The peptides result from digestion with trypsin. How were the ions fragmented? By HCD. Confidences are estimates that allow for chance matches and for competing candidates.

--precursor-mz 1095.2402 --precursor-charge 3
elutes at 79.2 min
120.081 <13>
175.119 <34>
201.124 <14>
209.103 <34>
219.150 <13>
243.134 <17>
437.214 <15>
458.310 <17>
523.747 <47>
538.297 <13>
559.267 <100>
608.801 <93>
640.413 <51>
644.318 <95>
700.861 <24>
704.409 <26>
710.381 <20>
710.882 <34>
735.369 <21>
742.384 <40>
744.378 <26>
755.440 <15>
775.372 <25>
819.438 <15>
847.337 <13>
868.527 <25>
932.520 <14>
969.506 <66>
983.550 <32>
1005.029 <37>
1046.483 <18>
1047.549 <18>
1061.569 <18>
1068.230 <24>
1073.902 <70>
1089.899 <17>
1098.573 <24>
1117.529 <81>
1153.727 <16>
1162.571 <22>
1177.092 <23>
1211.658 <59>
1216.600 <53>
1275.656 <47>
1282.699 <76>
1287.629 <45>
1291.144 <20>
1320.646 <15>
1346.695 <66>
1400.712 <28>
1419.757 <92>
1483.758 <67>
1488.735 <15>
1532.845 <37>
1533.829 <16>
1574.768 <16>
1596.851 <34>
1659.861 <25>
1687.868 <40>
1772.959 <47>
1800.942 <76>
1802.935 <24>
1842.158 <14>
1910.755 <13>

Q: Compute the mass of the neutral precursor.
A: In daltons, 3282.699, from (m/z − 1.00728) × 3.

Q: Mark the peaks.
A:
* 175.119 = y1
* 458.310 = y4
* 704.409 = y6
* 819.438 = y7
* 932.520 = y8
* 1047.549 = y9
* 1162.571 = y10
* 1275.656 = y11
* 1346.695 = y12
* 1483.758 = y13
* 742.384 = y13++
* 1596.851 = y14
* 775.372 = b7
* 1046.483 = b10
* 523.747 = b10++
* 1117.529 = b11
* 559.267 = b11++
* 1216.600 = b12
* 608.801 = b12++
* 1287.629 = b13
* 644.318 = b13++
* 1400.712 = b14
* 700.861 = b14++
* 744.378 = b15++
* 1574.768 = b16
* 1687.868 = b17
* 1800.942 = b18
* 969.506 = b19++
* 1005.029 = b20++
* 1061.569 = b21++
* 640.413 = y6-CH4SO
* 755.440 = y7-CH4SO
* 868.527 = y8-CH4SO
* 983.550 = y9-CH4SO
* 1098.573 = y10-CH4SO
* 1211.658 = y11-CH4SO
* 1282.699 = y12-CH4SO
* 1419.757 = y13-CH4SO
* 710.381 = y13-CH4SO++
* 1532.845 = y14-CH4SO
* 735.369 = b15-H2O++
* 219.150 = a2
* 1659.861 = a17
* 1772.959 = a18
* 1073.902 = precursor-CH4SO+++
* 201.124 = LS internal
* 209.103 = HA internal
* 437.214 = HALD internal
* 120.081 = immonium F
* 710.882 = y13-CH4SO++ isotope

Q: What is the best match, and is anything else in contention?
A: VFAARDDEAAAVALSSLIHALDDLDM(+15.99)VAIVR, probability 0.99

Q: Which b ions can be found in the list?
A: b7, b10, b11, b12, b13, b14, b15, b16, b17, b18, b19, b20 and b21.

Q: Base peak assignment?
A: The peak at m/z 559.267 is b11++: the first 11 residues (VFAARDDEAAA), charge 2+.

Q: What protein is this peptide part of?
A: X-ray repair cross-complementing protein 5 (XRCC5, P13010), residues 364 to 394.